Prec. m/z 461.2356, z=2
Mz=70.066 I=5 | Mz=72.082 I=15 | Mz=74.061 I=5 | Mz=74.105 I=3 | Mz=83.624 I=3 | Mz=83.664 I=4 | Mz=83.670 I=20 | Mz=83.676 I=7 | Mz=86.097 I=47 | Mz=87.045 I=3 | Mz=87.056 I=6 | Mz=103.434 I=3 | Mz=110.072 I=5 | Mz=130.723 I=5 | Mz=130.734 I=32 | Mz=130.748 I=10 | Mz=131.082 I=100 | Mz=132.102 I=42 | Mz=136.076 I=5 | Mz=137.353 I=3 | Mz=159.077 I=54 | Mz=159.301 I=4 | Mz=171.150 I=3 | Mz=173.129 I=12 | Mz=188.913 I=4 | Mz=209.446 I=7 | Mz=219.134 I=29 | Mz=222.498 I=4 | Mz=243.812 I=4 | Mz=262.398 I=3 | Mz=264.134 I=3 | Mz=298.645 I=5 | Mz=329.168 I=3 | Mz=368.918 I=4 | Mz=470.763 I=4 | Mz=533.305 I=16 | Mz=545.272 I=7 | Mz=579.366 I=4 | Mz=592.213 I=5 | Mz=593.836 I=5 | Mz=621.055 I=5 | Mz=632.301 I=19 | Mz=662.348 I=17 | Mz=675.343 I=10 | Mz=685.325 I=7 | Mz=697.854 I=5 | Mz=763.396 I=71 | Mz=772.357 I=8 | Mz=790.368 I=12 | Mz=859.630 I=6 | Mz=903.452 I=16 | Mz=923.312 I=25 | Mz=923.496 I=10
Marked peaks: 74.061 -> immonium T | 86.097 -> immonium L/I | 131.082 -> a2 | 132.102 -> y1 | 159.077 -> b2 | 219.134 -> y2 | 264.134 -> b5-18^2 | 533.305 -> y5 | 545.272 -> b5 | 632.301 -> b6 | 662.348 -> y6 | 685.325 -> b7-18 | 763.396 -> y7 | 772.357 -> b8-18 | 790.368 -> b8
Proposed peptides:
1. SATERSASL (99%)
Molecular formula: C36H64N12O16
Calculated mass: 920.4563 Da
Precursor error: +0.4 ppm
Matched intensity: 61%
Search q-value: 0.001
Taxon: Homo sapiens
Measured neutral mass: 920.457 Da
Order taken from the database: S1-A2

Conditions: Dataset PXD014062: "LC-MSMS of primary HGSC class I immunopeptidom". The sample derives from Homo sapiens. The sample: material: ovarian tumor tissue; clinical group: high-grade serous ovarian carcinoma; extract: MHC class I immunoprecipitated peptides (W6/32). Protease treatment was omitted before the peptides were measured. Measurements were performed with Q Exactive HF as the instrument.